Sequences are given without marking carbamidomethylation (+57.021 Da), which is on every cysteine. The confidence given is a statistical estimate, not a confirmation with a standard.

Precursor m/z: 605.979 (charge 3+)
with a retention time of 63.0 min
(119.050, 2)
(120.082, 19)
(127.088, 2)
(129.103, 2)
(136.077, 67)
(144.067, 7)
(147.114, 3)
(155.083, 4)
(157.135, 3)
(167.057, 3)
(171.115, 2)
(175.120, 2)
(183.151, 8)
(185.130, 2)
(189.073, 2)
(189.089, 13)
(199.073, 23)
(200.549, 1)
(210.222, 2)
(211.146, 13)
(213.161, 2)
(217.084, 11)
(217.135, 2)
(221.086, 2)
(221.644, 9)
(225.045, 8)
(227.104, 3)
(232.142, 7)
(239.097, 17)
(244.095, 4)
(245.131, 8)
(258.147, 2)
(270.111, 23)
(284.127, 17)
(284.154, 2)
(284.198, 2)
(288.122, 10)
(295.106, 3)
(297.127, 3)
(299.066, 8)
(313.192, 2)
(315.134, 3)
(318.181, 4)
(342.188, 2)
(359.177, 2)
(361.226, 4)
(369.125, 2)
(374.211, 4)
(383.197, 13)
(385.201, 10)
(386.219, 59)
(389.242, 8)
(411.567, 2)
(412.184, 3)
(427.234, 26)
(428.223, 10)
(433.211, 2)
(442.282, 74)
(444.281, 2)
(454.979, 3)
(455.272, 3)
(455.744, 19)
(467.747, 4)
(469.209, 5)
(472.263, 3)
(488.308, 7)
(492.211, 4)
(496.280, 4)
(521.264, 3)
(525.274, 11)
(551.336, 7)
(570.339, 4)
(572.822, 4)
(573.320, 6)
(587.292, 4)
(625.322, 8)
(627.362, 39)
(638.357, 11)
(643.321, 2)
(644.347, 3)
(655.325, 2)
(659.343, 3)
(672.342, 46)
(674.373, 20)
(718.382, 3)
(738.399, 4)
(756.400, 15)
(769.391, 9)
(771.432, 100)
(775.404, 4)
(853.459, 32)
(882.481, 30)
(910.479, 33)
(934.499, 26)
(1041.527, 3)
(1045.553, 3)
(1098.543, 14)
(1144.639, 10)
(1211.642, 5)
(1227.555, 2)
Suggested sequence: N(deam)TAFGLLGMGPEGQPLGR
ID confidence: almost certain, 99%
Lower-ranked matches: none
Modifications: deamidation on N1
Chemical formula: C79H126N22O25S
Theoretical neutral mass: 1814.8985 Da
Bond coverage: 13 of 17
Organism: Homo sapiens
Residues the ladder does not order: N1-T2, F4-G5, P15-L16
Peak assignments:
| m/z | ion |
|---|---|
| 175.120 | y1+ |
| 232.142 | y2+ |
| 442.282 | y4+ |
| 221.644 | y4++ |
| 570.339 | y5+ |
| 627.362 | y6+ |
| 756.400 | y7+ |
| 853.459 | y8+ |
| 427.234 | y8++ |
| 910.479 | y9+ |
| 455.744 | y9++ |
| 1041.527 | y10+ |
| 521.264 | y10++ |
| 1098.543 | y11+ |
| 217.084 | b2+ |
| 288.122 | b3+ |
| 492.211 | b5+ |
| 718.382 | b7+ |
| 775.404 | b8+ |
| 738.399 | y7-H2O+ |
| 199.073 | b2-H2O+ |
| 270.111 | b3-H2O+ |
| 587.292 | b6-H2O+ |
| 189.089 | a2+ |
| 284.127 | int. GPE |
| 284.198 | int. GLL |
| 315.134 | int. EGQ |
| 318.181 | int. FGL |
| 359.177 | int. LGMG |
| 412.184 | int. PEGQ |
| 120.082 | immonium F |

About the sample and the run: Source species: Homo sapiens. Fragmentation was done with HCD.